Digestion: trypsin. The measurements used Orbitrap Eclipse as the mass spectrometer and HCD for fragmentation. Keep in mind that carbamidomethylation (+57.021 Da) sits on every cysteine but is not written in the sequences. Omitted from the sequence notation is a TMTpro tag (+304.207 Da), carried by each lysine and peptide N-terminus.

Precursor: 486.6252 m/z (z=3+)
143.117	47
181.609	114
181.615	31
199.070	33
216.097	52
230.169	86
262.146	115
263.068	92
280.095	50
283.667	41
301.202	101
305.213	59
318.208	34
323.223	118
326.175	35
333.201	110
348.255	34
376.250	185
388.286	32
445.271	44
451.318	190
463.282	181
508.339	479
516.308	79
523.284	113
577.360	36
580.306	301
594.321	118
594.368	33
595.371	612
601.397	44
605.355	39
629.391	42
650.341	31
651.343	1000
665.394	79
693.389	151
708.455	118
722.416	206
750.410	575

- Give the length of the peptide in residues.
  Residue count: 9.

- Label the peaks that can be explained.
  whole tag (305.213) | a1+ (348.255) | b1+ (376.250) | b2-H2O+ (445.271) | y1+ (451.318) | b2+ (463.282) | y2+ (508.339) | y3-H2O+ (577.360) | b3+ (594.321) | y3+ (595.371) | b4+ (651.343) | y4+ (708.455) | a5+ (722.416) | b5+ (750.410)

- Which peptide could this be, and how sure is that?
  ASMGVLSGK
How sure: confident

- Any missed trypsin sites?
  No, none.

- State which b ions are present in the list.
  b1, b2, b3, b4 and b5.

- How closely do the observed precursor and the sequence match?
  With a calculated m/z of 486.6262, the error comes to -2.1 ppm.